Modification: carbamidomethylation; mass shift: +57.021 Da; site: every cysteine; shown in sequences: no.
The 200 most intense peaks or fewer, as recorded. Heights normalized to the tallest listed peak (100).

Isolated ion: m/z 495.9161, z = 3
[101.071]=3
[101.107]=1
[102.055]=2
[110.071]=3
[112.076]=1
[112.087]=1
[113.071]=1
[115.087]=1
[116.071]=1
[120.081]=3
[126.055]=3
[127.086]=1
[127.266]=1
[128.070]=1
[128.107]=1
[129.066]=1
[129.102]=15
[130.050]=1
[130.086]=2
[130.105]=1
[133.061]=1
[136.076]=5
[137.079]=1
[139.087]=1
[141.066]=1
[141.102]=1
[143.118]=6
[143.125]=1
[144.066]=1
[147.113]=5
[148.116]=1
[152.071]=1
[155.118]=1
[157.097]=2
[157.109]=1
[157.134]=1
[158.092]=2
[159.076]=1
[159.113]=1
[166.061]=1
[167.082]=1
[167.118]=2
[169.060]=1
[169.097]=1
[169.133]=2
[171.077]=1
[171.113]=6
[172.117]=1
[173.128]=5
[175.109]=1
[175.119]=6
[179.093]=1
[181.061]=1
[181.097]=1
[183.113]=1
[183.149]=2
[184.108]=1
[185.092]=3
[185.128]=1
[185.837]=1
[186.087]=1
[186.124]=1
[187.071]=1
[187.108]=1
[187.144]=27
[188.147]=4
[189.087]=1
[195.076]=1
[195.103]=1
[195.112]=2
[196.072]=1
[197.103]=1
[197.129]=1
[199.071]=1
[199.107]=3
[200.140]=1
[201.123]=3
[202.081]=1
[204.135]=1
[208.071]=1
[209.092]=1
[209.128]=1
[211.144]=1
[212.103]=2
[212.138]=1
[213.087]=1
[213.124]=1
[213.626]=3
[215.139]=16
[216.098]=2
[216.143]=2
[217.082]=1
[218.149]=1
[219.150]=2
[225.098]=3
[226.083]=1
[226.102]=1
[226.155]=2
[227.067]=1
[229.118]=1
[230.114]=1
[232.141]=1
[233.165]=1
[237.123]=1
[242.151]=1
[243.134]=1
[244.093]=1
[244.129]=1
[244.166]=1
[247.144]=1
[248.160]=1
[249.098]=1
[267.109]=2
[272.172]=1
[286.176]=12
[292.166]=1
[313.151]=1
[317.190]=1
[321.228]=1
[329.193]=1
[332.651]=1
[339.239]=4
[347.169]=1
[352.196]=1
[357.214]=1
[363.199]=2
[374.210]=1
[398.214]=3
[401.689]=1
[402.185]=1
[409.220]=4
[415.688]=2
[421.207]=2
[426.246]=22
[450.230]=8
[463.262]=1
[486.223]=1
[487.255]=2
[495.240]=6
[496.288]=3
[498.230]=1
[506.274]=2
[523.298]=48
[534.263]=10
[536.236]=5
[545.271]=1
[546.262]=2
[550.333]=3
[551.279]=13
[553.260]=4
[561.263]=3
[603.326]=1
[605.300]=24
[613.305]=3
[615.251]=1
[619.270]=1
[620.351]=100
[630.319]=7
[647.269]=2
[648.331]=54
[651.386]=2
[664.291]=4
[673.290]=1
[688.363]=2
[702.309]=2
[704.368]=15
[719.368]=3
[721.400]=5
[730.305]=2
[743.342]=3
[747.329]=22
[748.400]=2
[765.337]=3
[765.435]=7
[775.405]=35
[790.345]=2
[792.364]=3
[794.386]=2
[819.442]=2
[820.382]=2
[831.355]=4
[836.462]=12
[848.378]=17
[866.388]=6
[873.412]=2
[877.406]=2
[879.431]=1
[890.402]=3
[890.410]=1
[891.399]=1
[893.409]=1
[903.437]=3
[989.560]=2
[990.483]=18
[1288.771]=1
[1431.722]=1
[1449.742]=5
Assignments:
* 175.119 = y1 +R
* 272.172 = y2 +P
* 329.193 = y3 +G
* 426.246 = y4 +P
* 213.626 = y4 2+
* 523.298 = y5 +P
* 620.351 = y6 +P
* 721.400 = y7 +T
* 292.166 = b2 +KY
* 421.207 = b3 +E
* 536.236 = b4 +D
* 664.291 = b5 +Q
* 332.651 = b5 2+
* 765.337 = b6 +T
* 866.388 = b7 +T
* 157.109 = y1-H2O
* 158.092 = y1-NH3
* 409.220 = y4-NH3
* 506.274 = y5-NH3
* 603.326 = y6-NH3
* 704.368 = y7-NH3
* 352.196 = y7-H2O 2+
* 647.269 = b5-NH3
* 747.329 = b6-H2O
* 848.378 = b7-H2O
* 101.107 = a1
* 101.071 = imm Q
* 102.055 = imm E
* 112.087 = imm R-NH3
* 136.076 = imm Y
* 137.079 = imm Y isotope
Possible peptides:
1) KYEDQTTPPPGPR (prob. 99%)
Mods: none; Chemical formula: C65H100N18O22; Monoisotopic mass: 1484.7260 Da; Precursor error: +0.3 ppm; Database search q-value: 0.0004

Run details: This one is from Nicotiana benthamiana. Conditions of this sample: material: leaf nuclear fractions and isolated Cajal bodies; extract: fluorescence-activated sorted nuclei and particles, crosslink reversed; method: label-free, Orbitrap Exploris 480, top20 HCD; pooled peak list. Digestion protease: trypsin. Fragments with a clear isotope pattern were recalculated as singly charged ions.